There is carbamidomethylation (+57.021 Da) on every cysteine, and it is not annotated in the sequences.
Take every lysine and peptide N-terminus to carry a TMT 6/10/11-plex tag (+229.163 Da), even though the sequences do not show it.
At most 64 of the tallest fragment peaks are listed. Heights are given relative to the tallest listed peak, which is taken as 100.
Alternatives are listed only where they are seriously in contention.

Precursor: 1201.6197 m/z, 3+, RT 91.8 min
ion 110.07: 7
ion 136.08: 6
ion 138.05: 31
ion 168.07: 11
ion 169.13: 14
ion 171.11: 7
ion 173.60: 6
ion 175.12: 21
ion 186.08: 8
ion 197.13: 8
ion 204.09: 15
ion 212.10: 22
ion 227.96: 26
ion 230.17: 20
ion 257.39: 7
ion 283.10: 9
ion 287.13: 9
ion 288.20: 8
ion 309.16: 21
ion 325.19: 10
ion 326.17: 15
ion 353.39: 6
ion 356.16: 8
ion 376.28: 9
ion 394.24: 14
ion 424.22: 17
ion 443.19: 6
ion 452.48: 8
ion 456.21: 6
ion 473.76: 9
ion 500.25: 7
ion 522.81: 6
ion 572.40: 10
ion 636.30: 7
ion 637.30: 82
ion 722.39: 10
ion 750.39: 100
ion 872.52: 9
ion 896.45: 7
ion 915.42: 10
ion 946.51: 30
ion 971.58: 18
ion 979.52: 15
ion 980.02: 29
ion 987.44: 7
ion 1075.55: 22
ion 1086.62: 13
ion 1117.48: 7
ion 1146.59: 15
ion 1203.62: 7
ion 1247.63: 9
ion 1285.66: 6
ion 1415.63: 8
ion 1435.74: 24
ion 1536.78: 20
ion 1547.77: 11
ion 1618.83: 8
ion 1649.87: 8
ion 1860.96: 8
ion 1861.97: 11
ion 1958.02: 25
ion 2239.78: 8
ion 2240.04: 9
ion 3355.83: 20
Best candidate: YEDIPVEATGQNVPPNITSFDDVQLTEIIR (0.99)
Molecular formula: C157[13C]4H253N38[15N]O54; Theoretical neutral mass: 3601.8355 Da; Precursor error: +0.5 ppm
Ion assignments:
ion 110.07: 7 <unassigned>
ion 136.08: 6 <imm Y>
ion 138.05: 31 <unassigned>
ion 168.07: 11 <unassigned>
ion 169.13: 14 <internal PV-CO>
ion 171.11: 7 <unassigned>
ion 173.60: 6 <unassigned>
ion 175.12: 21 <y1+>
ion 186.08: 8 <unassigned>
ion 197.13: 8 <internal PV>
ion 204.09: 15 <unassigned>
ion 212.10: 22 <internal PN>
ion 227.96: 26 <unassigned>
ion 230.17: 20 <cleaved tag>
ion 257.39: 7 <unassigned>
ion 283.10: 9 <unassigned>
ion 287.13: 9 <internal TGQ>
ion 288.20: 8 <y2+>
ion 309.16: 21 <internal PPN>
ion 325.19: 10 <internal PNI>
ion 326.17: 15 <internal DIP>
ion 353.39: 6 <unassigned>
ion 356.16: 8 <unassigned>
ion 376.28: 9 <unassigned>
ion 394.24: 14 <unassigned>
ion 424.22: 17 <unassigned>
ion 443.19: 6 <unassigned>
ion 452.48: 8 <unassigned>
ion 456.21: 6 <unassigned>
ion 473.76: 9 <unassigned>
ion 500.25: 7 <unassigned>
ion 522.81: 6 <unassigned>
ion 572.40: 10 <unassigned>
ion 636.30: 7 <unassigned>
ion 637.30: 82 <b3+>
ion 722.39: 10 <a4+>
ion 750.39: 100 <b4+>
ion 872.52: 9 <y7+>
ion 896.45: 7 <unassigned>
ion 915.42: 10 <unassigned>
ion 946.51: 30 <b6+>
ion 971.58: 18 <y8+>
ion 979.52: 15 <y17++>
ion 980.02: 29 <y17++ 13C>
ion 987.44: 7 <unassigned>
ion 1075.55: 22 <b7+>
ion 1086.62: 13 <y9+>
ion 1117.48: 7 <unassigned>
ion 1146.59: 15 <b8+>
ion 1203.62: 7 <unassigned>
ion 1247.63: 9 <b9+>
ion 1285.66: 6 <unassigned>
ion 1415.63: 8 <unassigned>
ion 1435.74: 24 <y12+>
ion 1536.78: 20 <y13+>
ion 1547.77: 11 <unassigned>
ion 1618.83: 8 <unassigned>
ion 1649.87: 8 <y14+>
ion 1860.96: 8 <y16+>
ion 1861.97: 11 <y16+ 13C>
ion 1958.02: 25 <y17+>
ion 2239.78: 8 <unassigned>
ion 2240.04: 9 <unassigned>
ion 3355.83: 20 <unassigned>

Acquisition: This one is from Drosophila melanogaster. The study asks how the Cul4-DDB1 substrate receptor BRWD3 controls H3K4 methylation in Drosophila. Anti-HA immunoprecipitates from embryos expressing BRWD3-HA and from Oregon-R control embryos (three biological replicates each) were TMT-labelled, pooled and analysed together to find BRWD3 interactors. Sample conditions: material: embryos; time: 18-24 h after egg laying; extract: anti-HA immunoprecipitation; mixed conditions: BRWD3-HA IP and Oregon-R control IP, 3 replicates each. Digestion enzyme: trypsin. The instrument was Orbitrap Fusion, and the fragmentation method was HCD.